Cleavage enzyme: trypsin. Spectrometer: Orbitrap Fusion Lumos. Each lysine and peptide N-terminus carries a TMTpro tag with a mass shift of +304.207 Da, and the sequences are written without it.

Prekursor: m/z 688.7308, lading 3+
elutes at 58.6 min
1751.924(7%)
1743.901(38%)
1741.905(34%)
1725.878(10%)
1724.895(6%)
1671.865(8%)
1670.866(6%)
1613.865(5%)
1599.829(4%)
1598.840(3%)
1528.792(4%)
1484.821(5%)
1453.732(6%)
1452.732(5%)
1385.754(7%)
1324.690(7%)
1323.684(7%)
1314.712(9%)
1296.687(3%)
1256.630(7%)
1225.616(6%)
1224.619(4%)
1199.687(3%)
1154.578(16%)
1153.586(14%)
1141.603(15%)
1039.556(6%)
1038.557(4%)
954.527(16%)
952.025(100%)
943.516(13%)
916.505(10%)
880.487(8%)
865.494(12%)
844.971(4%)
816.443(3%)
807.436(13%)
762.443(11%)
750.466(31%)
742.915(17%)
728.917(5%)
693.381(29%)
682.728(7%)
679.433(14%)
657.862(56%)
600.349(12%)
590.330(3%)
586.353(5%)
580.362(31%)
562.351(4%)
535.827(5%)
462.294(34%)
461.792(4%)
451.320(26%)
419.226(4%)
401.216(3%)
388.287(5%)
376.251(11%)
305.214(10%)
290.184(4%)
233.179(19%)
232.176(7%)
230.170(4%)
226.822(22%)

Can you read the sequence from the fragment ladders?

The precursor is at m/z 688.7308, its charge is 3+, and its neutral mass is 2063.171 Da.

For the y series, read from the C-terminus and start from water plus a proton (19.018):
y1 451.320: +432.302 = K(+304.21)
y2 580.362: +129.042 = E
y3 679.433: +99.071 = V
y4 750.466: +71.033 = A
y5 865.494: +115.028 = D
y7 1141.603: +276.109 = a gap that fits E + F (order open)
y8 1256.630: +115.027 = D
MH+ minus the last y ion: 807.55 = a gap that fits A + K(+304.21), after taking off the terminal +304.21 (order open)

b fragments, read from the N-terminus, starting with one proton (1.007):
b1 376.251: +375.244 = A with the terminal +304.21
b? 1199.687: +823.436 = a stretch that the mass alone does not identify
b? 1314.712: +115.025 = D
b? 1385.754: +71.042 = A
b? 1484.821: +99.067 = V
b? 1613.865: +129.044 = E
The last b ion falls 432.30 short of MH+ minus water, which corresponds to K(+304.21)

b 376.251 plus y 1256.630 differs from the neutral mass plus two protons by 432.30 = K(+304.21)

Partial sequence: AKD[276.109]DAVEK.

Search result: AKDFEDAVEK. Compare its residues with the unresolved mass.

- FE: calculated 276.111, observed 276.109
Its calculated mass is 2063.172 Da, and the precursor gives 2063.171.

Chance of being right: 0.99
Fragment ions: 451.320 = y1; 580.362 = y2; 679.433 = y3; 750.466 = y4; 865.494 = y5; 1141.603 = y7; 1256.630 = y8; 844.971 = y9^2; 376.251 = b1; 462.294 = b3^2; 535.827 = b4^2; 1199.687 = b5; 600.349 = b5^2; 1314.712 = b6; 657.862 = b6^2; 1385.754 = b7; 693.381 = b7^2; 1484.821 = b8; 742.915 = b8^2; 1613.865 = b9; 807.436 = b9^2; 562.351 = y2-H2O; 682.728 = prec-H2O^3; 305.214 = intact tag